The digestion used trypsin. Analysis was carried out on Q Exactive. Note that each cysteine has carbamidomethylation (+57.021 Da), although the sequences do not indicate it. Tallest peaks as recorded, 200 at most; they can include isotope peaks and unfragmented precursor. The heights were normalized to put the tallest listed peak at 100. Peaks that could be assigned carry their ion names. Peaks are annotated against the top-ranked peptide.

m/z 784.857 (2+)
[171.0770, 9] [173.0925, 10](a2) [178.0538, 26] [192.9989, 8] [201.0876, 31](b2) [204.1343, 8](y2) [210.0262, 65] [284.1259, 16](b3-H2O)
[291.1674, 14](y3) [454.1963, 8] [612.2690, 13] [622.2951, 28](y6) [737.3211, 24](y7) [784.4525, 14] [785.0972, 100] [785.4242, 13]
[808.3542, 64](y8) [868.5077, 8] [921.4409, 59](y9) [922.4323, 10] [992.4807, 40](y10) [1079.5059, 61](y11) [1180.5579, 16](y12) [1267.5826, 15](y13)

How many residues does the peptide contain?
Residue count: 16.

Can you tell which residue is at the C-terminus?
Lysine (K)

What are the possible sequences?
  EATSTSALADAMESGK (confidence 99%)

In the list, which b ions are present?
b2.

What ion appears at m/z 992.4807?
That peak, m/z 992.4807, is y10: the last 10 residues (ALADAMESGK), charge 1+.

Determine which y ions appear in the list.
y2, y3, y6, y7, y8, y9, y10, y11, y12 and y13.

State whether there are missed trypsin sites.
None.